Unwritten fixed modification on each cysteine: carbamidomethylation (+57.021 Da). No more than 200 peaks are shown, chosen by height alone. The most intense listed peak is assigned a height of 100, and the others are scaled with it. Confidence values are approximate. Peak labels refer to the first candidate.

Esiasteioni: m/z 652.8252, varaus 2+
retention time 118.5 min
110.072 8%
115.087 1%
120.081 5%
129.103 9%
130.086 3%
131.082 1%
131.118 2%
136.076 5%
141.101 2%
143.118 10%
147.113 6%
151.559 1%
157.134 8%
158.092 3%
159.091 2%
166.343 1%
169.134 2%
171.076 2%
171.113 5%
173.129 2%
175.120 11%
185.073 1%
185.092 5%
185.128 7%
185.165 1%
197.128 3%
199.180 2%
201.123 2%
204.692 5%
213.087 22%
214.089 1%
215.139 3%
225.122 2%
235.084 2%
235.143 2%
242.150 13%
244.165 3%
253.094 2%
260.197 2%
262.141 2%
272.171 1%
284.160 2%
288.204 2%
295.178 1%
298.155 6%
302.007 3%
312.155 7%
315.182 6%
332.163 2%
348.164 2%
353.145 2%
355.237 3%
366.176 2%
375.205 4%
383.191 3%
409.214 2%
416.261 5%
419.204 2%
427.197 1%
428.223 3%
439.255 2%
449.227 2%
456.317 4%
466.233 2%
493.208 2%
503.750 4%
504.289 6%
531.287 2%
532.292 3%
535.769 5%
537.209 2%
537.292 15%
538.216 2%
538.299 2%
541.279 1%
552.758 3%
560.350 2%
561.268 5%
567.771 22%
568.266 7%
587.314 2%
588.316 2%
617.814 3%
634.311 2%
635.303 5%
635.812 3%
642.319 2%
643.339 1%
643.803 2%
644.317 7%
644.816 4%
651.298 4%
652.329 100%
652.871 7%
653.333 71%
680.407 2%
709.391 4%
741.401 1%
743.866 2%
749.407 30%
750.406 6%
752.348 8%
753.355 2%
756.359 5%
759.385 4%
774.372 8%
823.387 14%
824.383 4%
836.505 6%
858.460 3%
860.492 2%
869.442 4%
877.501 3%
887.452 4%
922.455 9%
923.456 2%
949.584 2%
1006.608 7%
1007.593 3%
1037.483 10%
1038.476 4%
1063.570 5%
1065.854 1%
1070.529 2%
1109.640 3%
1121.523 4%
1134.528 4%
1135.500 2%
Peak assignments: 129.103 -> y1-H2O; 130.086 -> y1-NH3; 143.118 -> a2; 147.113 -> y1; 171.113 -> b2; 262.141 -> y2; 312.155 -> int PDV; 383.191 -> b4; 535.769 -> y10-CH4SO²⁺; 538.216 -> y4; 567.771 -> y10²⁺; 644.317 -> prec-NH3²⁺; 644.816 -> prec-NH3²⁺ iso1; 752.348 -> y6; 753.355 -> y6 iso1; 759.385 -> y7-CH4SO; 823.387 -> y7; 824.383 -> y7 iso1; 858.460 -> y8-CH4SO; 922.455 -> y8; 923.456 -> y8 iso1; 1037.483 -> y9; 1070.529 -> y10-CH4SO; 1134.528 -> y10
Candidate: GLPDVATIM(+15.99)EDK (confidence 99%)
PTMs: oxidation on M9; Molecular formula: C55H93N13O21S; Calculated monoisotopic mass: 1303.6330 Da; Mass error: +2.2 ppm; Backbone bonds with an ion: 8 of 11; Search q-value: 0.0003; Protein: Myomesin-3 (MYOM3, Q5VTT5); Location: 1339-1350; Observed mass: 1303.636 Da; Residues whose order the peaks leave open: G1-L2, T7-I8, M9-E10

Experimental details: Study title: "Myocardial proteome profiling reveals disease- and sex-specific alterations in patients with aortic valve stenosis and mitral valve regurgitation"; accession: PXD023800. The sample material stems from Homo sapiens. Left ventricular myocardial biopsies from patients with aortic valve stenosis, mitral valve regurgitation and healthy donor hearts were profiled by label-free proteomics to find disease- and sex-specific protein changes. Individual samples were measured on an Orbitrap Fusion, and a pooled reference peptide mix from all groups was measured on a Q Exactive HF-X. Experimental condition: run type: pooled QC; method: Q Exactive HF-X, label-free data-dependent acquisition, unfractionated. The digest was prepared with trypsin. Frag. method: HCD.